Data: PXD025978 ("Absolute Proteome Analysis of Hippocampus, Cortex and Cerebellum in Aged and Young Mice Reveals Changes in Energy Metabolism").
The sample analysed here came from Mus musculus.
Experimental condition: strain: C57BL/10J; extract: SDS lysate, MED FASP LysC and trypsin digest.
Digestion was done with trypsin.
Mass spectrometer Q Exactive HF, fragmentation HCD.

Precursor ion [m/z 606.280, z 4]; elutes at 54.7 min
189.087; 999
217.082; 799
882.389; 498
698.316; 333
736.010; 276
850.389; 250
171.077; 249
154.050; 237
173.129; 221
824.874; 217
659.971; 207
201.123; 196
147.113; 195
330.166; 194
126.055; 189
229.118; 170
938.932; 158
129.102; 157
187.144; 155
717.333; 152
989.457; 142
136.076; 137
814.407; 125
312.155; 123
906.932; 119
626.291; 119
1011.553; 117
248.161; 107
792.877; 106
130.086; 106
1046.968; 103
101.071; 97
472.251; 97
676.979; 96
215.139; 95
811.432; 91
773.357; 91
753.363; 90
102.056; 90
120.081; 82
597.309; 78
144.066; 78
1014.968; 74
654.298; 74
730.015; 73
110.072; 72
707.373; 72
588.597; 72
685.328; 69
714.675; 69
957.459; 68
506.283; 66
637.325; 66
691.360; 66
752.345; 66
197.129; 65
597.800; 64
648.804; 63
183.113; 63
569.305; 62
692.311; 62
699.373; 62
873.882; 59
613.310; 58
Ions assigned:
| m/z | ion |
|---|---|
| 147.113 | y1 +K |
| 248.161 | y2 +T |
| 637.325 | y5 +IEM[+15.9949] |
| 752.345 | y6 +D |
| 648.804 | y10++ |
| 717.333 | y11++ +H |
| 824.874 | y13++ +SQ |
| 882.389 | y14++ +D |
| 588.597 | y14+++ |
| 938.932 | y15++ +I |
| 626.291 | y15+++ |
| 659.971 | y16+++ +T |
| 1046.968 | y17++ +D |
| 698.316 | y17+++ |
| 736.010 | y18+++ +L |
| 217.082 | b2 +SE |
| 330.166 | b3 +L |
| 129.102 | y1-H2O |
| 130.086 | y1-NH3 |
| 685.328 | y11-CH4SO++ |
| 792.877 | y13-CH4SO++ |
| 850.389 | y14-CH4SO++ |
| 873.882 | y14-NH3++ |
| 906.932 | y15-CH4SO++ |
| 1014.968 | y17-CH4SO++ |
| 312.155 | b3-H2O |
| 189.087 | a2 |
| 187.144 | internal-TI-CO |
| 197.129 | internal-TI-H2O |
| 201.123 | internal-LD-CO |
| 215.139 | internal-TI |
| 229.118 | internal-LD |
| 101.071 | immonium Q |
| 102.056 | immonium E |
| 110.072 | immonium H |
Possible sequences:
  SELDTIDSQHRMQEDIEM[+15.9949]TK, probability 98%
PTMs: oxidation on M18
Molecular formula: C97H160N28O40S2
Explained intensity: 69%
Stretches of unproven order: S1-E2, S8-Q9, R11-E14, I16-M18